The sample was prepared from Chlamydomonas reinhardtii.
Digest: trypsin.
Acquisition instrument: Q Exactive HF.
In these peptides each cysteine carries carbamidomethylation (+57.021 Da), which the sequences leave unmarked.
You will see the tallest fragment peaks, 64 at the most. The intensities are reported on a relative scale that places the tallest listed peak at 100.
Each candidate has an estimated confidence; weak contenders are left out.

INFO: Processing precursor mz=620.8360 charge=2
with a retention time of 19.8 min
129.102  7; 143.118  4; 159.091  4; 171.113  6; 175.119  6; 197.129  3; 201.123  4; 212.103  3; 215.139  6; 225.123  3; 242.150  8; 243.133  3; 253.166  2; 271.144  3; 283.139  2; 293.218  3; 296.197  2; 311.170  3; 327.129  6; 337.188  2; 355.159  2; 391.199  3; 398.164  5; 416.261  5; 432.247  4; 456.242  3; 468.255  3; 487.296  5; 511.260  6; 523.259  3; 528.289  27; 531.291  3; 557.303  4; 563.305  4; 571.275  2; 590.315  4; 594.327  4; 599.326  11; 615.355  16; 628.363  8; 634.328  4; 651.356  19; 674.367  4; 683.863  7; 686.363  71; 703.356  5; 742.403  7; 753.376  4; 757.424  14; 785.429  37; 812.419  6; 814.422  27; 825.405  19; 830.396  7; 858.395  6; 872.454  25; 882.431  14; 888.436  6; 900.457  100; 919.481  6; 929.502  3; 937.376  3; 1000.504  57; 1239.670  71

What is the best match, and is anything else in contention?
GLAVDVSAPGQAR
Est. probability: 99%

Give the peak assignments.
175.119 = y1+; 528.289 = y5+; 599.326 = y6+; 686.363 = y7+; 785.429 = y8+; 900.457 = y9+; 171.113 = b2+; 242.150 = b3+; 456.242 = b5+; 511.260 = y5-NH3+; 143.118 = a2+; 283.139 = PGQ internal

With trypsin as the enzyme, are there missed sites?
No missed sites.